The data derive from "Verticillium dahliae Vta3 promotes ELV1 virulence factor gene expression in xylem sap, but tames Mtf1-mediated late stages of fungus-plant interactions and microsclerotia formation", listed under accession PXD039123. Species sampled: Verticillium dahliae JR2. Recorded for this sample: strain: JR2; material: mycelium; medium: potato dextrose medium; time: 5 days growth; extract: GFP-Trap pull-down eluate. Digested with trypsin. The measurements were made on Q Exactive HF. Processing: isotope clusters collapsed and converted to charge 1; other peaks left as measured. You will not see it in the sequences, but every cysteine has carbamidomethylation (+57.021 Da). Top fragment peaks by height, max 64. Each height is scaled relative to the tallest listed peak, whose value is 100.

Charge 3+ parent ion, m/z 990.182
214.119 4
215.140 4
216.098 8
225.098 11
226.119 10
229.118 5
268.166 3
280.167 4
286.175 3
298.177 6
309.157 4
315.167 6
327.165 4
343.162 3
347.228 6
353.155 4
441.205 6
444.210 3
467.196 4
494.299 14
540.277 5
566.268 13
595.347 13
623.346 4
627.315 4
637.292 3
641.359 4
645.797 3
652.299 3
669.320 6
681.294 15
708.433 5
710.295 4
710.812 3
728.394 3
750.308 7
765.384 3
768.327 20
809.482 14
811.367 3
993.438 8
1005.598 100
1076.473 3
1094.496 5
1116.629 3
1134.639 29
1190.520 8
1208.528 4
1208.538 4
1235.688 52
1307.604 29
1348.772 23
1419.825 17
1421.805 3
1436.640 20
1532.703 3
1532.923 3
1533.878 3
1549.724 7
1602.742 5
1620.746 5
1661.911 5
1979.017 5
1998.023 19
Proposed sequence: SHQNVDSPQTNVEIALTEPVTLTFSLK
Match probability: 99%
Bonds covered: 21 of 26 | Precursor neutral mass: 2967.524 Da | Order taken from the database: S1-H2, P8-Q9, P19-V20, S25-K27
What each peak is:
214.119 4 internal NV
215.140 4 internal LT
216.098 8 internal TN
225.098 11 b2
226.119 10 internal PQ
229.118 5 internal VE
268.166 3 internal ALT-H2O
280.167 4 ?
286.175 3 internal ALT
298.177 6 y5^2
309.157 4 internal PQT-H2O
315.167 6 internal TNV
327.165 4 internal PQT
343.162 3 internal NVE
347.228 6 y3
353.155 4 b3
441.205 6 ?
444.210 3 internal TNVE
467.196 4 b4
494.299 14 y4
540.277 5 internal PQTNV
566.268 13 b5
595.347 13 y5
623.346 4 ?
627.315 4 ?
637.292 3 ?
641.359 4 ?
645.797 3 b12-NH3^2
652.299 3 ?
669.320 6 internal PQTNVE
681.294 15 b6
708.433 5 y6
710.295 4 ?
710.812 3 ?
728.394 3 ?
750.308 7 b7-H2O
765.384 3 ?
768.327 20 b7
809.482 14 y7
811.367 3 ?
993.438 8 b9
1005.598 100 y9
1076.473 3 b10-H2O
1094.496 5 b10
1116.629 3 y10-H2O
1134.639 29 y10
1190.520 8 b11-H2O
1208.528 4 b11
1208.538 4 ?
1235.688 52 y11
1307.604 29 b12
1348.772 23 y12
1419.825 17 y13
1421.805 3 ?
1436.640 20 b13
1532.703 3 b14-NH3
1532.923 3 y14
1533.878 3 ?
1549.724 7 b14
1602.742 5 b15-H2O
1620.746 5 b15
1661.911 5 y15
1979.017 5 ?
1998.023 19 ?